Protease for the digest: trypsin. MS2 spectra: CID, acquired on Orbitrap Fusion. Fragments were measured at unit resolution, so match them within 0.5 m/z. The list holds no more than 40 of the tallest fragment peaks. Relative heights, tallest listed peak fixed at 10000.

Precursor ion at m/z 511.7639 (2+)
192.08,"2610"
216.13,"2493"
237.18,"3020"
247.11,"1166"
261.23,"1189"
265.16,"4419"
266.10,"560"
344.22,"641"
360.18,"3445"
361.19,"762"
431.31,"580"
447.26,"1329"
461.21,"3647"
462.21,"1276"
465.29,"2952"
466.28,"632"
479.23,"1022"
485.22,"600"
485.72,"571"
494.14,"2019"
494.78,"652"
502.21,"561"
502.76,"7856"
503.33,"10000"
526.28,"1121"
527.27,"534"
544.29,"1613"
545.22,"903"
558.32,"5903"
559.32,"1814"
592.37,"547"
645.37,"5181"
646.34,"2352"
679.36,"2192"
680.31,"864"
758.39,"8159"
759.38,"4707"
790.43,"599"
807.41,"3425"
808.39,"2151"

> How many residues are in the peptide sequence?
A total of 9 residues.

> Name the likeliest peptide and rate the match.
YTLSPNTAR
Confidence: 99%
Also possible: none

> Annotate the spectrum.
ion	m/z
a2	237.18
b2-H2O	247.11
b2	265.16
b3-H2O	360.18
b4-H2O	447.26
y4	461.21
y4 iso1	462.21
b4	465.29
b4 iso1	466.28
precursor-H2O(2+)	502.76
b5-H2O	544.29
y5	558.32
y5 iso1	559.32
y6	645.37
y6 iso1	646.34
y7	758.39
y7 iso1	759.38

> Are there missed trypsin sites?
Missed cleavages: none.

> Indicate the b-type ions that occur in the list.
b2 and b4.

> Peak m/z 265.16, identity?
m/z 265.16 is assigned as b2, that is, the first 2 residues (YT), charge 1+.

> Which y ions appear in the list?
y4, y5, y6 and y7.